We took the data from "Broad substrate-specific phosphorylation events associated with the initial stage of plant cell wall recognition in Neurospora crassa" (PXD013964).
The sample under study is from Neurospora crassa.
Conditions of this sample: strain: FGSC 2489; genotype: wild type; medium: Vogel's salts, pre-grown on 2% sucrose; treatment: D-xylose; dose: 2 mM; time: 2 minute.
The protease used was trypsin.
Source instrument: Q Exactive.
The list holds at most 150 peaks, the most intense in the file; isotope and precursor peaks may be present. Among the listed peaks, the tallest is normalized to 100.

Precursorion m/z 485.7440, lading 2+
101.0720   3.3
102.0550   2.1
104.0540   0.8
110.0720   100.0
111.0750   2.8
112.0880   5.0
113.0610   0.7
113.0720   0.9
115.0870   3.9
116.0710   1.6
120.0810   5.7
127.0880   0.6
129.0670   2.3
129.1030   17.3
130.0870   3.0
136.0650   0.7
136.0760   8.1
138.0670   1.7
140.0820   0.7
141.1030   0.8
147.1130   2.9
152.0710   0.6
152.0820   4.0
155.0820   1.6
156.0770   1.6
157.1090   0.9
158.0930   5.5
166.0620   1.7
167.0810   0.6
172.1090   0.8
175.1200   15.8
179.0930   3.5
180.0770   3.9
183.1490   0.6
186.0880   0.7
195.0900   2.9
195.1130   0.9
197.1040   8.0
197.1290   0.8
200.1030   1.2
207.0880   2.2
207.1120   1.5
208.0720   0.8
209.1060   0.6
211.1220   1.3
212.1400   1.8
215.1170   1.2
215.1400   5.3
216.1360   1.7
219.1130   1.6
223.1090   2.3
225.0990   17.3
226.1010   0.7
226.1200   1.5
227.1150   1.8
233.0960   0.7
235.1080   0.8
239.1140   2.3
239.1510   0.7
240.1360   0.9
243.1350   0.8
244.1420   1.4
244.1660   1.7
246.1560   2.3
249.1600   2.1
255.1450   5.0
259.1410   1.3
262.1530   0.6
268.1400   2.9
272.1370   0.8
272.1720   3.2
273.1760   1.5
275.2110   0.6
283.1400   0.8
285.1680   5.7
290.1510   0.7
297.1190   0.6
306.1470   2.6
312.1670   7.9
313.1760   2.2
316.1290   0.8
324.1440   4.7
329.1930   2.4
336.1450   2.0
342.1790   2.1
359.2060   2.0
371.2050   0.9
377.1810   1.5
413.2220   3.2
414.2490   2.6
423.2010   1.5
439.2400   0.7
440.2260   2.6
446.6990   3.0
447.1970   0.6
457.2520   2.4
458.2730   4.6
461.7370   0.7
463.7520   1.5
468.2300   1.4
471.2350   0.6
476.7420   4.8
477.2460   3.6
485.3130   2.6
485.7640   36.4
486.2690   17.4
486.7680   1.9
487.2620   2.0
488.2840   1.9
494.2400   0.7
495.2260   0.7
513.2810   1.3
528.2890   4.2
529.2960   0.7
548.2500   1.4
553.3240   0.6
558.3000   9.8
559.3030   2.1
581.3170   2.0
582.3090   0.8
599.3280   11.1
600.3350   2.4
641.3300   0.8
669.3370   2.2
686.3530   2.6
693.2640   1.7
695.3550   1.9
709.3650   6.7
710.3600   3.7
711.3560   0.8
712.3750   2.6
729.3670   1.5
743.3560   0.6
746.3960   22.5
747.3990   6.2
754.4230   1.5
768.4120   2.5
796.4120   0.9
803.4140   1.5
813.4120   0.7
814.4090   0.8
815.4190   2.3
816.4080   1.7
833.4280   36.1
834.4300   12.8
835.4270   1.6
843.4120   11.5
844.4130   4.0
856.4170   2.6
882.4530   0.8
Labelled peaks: Imm-Q 101.0720; Imm-H 110.0720; Imm-H isotope 111.0750; Imm-R-NH3 112.0880; Imm-F 120.0810; internal GP-CO 127.0880; internal GP 155.0820; y1-H2O 157.1090; y1-NH3 158.0930; internal AQ-CO 172.1090; y1 175.1200; internal QG 186.0880; a2 197.1040; internal AQ 200.1030; b2-H2O 207.0880; internal SF-CO 207.1120; internal FA 219.1130; b2 225.0990; b2 isotope 226.1010; internal SF 235.1080; y2-NH3 255.1450; y2 272.1720; internal QGP 283.1400; internal FAA 290.1510; internal SFA 306.1470; y3-NH3 312.1670; y3 329.1930; internal SFAA 377.1810; y4-H2O 439.2400; y4-NH3 440.2260; y4 457.2520; p-H2O^2 476.7420; p-H2O^2 isotope 477.2460; y5 528.2890; y5 isotope 529.2960; y6 599.3280; y6 isotope 600.3350; y7-NH3 729.3670; y7 746.3960; y7 isotope 747.3990; y8-H2O 815.4190; y8-NH3 816.4080; y8 833.4280; y8 isotope 834.4300; y8 2nd isotope 835.4270
What it could be:
- HSFAAQGPR, 99%
Modifications: none
Formula: C42H63N15O12
Calculated mass: 969.4781 Da
Precursor error: -4.8 ppm
Neutral mass: 969.473 Da
Order not fixed by the main ion series: none